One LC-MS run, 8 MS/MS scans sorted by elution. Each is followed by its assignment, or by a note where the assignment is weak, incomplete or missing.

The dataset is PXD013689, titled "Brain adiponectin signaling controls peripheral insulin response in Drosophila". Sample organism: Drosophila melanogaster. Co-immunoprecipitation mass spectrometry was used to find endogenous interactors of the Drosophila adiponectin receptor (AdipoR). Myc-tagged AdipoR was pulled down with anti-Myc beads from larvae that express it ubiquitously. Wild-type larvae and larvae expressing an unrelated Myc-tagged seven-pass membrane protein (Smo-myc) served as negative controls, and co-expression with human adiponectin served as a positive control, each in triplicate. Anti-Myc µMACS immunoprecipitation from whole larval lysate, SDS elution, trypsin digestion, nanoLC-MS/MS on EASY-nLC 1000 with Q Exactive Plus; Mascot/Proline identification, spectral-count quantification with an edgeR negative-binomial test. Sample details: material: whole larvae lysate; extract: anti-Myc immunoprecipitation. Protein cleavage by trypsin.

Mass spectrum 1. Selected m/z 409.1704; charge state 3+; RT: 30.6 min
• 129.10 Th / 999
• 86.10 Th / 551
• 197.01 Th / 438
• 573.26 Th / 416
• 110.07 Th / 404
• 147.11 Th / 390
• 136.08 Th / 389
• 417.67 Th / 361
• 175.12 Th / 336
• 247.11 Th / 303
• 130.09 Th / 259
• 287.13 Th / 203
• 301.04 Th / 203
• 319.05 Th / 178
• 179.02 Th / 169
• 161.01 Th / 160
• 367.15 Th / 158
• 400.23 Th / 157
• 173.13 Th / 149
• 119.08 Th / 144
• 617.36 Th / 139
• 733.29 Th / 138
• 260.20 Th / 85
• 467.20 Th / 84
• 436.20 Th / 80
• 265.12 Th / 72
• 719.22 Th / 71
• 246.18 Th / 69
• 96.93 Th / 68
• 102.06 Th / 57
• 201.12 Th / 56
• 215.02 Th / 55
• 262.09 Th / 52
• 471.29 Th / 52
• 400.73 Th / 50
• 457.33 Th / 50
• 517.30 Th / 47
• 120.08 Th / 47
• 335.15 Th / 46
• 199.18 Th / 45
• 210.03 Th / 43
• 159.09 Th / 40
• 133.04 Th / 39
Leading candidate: unknown

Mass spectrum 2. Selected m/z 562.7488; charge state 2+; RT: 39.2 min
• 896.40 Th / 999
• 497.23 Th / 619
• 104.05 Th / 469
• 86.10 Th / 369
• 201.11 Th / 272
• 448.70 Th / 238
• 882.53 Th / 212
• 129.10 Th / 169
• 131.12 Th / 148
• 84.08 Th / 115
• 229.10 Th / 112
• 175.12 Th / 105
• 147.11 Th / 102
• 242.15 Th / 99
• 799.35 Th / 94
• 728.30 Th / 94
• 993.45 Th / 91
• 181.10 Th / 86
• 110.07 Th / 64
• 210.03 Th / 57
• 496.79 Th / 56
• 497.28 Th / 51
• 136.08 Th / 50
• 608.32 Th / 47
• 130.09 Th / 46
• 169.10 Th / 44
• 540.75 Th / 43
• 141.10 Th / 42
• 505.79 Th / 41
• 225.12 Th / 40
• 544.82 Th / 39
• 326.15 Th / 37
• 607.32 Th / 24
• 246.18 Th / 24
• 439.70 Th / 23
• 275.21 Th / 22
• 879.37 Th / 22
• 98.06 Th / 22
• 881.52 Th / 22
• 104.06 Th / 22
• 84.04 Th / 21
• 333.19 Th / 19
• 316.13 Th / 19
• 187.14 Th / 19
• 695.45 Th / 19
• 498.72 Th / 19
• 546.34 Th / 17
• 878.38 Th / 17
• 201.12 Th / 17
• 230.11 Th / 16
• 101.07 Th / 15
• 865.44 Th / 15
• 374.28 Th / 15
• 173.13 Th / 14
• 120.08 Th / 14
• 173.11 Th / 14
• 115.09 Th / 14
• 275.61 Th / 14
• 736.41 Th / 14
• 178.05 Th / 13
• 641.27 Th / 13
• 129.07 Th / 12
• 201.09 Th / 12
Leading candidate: none found

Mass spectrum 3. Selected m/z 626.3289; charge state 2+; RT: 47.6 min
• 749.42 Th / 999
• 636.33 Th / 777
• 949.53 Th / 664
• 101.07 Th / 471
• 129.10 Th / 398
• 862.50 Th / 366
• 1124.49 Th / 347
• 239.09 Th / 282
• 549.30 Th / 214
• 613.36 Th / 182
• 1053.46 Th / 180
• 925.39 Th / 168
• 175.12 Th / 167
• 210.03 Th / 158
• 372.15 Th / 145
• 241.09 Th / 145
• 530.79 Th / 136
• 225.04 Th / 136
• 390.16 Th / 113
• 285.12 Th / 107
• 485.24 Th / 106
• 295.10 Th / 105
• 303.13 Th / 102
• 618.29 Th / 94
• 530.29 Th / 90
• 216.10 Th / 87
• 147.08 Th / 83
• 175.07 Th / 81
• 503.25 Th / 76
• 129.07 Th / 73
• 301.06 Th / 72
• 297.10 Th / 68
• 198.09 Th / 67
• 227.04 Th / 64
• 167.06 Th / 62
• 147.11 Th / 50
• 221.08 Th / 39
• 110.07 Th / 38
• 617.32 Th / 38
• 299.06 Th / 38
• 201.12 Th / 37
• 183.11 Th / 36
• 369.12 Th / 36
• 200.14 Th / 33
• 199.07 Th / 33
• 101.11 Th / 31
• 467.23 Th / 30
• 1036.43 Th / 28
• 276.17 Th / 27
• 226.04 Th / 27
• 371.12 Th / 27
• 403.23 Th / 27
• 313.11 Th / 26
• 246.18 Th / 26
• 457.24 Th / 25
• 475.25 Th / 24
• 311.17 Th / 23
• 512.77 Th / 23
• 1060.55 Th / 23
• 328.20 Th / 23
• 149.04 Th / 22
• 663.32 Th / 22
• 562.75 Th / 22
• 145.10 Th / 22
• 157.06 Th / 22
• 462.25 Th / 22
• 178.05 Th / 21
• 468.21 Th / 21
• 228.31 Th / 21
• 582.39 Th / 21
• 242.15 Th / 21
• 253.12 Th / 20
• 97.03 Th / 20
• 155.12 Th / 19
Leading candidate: unidentified

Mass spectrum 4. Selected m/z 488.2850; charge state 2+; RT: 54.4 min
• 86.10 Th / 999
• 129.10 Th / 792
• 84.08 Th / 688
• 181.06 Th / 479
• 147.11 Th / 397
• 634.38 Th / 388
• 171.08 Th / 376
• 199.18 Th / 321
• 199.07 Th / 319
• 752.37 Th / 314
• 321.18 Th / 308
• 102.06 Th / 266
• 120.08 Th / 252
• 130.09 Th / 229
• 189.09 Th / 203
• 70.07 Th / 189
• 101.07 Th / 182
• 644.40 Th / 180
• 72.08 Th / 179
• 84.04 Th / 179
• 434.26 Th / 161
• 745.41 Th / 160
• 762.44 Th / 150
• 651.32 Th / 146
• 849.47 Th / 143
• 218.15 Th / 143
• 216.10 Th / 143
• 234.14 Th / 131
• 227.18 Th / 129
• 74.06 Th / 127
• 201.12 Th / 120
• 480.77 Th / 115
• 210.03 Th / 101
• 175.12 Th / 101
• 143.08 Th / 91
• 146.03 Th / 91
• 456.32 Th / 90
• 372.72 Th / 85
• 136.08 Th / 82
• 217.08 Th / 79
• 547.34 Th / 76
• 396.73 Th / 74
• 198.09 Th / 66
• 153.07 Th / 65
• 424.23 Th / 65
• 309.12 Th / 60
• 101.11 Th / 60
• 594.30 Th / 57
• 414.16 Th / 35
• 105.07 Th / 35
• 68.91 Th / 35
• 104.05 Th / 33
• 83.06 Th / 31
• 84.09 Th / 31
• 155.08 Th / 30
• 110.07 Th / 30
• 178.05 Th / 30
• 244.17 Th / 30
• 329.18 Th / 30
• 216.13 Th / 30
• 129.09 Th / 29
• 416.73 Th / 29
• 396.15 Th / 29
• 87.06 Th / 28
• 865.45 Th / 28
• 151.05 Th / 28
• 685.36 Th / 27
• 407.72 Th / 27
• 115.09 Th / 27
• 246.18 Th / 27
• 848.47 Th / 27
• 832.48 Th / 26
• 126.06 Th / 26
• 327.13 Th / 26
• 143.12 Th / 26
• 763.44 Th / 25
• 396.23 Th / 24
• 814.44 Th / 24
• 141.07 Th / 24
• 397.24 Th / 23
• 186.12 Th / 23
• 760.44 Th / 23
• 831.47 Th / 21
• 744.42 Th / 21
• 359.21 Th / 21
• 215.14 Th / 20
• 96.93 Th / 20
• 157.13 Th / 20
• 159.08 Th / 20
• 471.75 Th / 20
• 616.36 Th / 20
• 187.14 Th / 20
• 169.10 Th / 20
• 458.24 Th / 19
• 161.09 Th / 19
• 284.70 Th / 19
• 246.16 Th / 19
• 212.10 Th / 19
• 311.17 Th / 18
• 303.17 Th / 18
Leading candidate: unknown

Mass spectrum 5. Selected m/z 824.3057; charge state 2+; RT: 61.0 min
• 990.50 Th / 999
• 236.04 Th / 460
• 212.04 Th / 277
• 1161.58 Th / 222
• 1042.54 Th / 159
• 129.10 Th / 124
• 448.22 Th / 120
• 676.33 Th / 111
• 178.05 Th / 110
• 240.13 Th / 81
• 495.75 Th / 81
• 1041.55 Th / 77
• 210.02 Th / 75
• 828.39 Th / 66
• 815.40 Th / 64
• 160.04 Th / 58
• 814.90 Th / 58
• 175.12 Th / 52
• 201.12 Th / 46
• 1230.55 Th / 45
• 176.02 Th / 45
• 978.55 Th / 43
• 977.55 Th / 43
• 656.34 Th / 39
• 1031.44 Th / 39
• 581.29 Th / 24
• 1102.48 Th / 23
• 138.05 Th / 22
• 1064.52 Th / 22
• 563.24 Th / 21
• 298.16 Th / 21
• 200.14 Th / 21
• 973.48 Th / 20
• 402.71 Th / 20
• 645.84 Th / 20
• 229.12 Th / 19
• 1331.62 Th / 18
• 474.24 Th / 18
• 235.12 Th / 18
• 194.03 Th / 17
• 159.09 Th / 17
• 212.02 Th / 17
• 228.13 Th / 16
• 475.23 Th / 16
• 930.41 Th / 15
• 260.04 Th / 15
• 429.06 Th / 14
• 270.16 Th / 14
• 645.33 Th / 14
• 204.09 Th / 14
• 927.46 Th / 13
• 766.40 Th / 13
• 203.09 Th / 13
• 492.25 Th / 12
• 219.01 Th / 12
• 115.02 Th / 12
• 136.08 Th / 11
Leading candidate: none found

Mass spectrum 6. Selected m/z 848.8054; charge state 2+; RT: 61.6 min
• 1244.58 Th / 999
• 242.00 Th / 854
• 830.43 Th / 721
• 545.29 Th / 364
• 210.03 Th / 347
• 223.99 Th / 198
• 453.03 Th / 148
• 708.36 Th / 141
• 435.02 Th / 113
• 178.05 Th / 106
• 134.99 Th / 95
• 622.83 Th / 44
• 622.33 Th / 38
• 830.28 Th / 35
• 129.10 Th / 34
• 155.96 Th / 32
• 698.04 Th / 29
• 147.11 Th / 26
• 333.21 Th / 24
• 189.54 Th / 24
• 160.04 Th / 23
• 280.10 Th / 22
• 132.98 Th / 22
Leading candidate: no reliable match

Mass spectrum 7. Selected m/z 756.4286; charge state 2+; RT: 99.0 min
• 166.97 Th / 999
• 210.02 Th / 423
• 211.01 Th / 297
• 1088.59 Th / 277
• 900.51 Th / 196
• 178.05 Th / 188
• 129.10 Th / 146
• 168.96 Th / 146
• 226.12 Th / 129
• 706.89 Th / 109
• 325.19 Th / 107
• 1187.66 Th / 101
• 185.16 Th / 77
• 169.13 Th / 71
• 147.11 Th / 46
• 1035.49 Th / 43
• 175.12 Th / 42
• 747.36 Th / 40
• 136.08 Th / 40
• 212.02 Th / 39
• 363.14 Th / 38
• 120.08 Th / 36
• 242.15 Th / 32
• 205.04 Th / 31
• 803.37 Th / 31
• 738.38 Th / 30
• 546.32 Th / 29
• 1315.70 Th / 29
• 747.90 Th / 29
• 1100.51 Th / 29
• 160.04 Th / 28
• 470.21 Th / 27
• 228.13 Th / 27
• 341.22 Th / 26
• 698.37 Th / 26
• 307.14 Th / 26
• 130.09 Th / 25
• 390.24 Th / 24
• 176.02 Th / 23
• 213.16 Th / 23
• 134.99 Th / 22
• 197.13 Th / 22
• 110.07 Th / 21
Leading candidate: VPQVSTPTLVEVSR (70%)
Fragment annotation: y(1) = 175.12, y(8) = 900.51, y(10) = 1088.59, y(11) = 1187.66, y(12) = 1315.70, y(13)^2 = 706.89, b(2) = 197.13, b(3) = 325.19, y(13)-NH3^2 = 698.37, a(2) = 169.13, parent-NH3^2 = 747.90

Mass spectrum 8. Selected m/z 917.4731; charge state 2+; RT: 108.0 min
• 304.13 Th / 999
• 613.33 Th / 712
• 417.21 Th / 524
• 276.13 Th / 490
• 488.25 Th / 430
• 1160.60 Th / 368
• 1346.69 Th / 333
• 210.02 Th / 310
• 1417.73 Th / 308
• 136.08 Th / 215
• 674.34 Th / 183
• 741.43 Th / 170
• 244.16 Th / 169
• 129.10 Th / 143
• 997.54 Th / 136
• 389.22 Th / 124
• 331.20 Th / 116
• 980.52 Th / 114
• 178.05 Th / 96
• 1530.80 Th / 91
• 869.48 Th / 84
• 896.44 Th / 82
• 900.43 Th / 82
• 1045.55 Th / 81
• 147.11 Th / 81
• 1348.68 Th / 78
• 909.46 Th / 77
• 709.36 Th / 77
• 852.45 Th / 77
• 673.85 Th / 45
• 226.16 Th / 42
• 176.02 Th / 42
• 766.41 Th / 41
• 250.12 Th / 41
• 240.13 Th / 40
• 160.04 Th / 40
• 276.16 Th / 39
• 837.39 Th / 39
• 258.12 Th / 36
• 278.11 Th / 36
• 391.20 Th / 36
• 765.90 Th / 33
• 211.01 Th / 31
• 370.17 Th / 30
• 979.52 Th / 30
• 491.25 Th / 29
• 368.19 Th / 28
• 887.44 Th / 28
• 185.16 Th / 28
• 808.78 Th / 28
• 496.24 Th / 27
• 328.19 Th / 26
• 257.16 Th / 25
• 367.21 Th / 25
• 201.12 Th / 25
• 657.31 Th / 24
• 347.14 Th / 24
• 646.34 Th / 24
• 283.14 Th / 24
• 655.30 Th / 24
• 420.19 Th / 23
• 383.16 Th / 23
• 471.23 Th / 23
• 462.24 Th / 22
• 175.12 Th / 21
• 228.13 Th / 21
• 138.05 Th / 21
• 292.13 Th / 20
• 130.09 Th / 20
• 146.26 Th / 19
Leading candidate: unidentified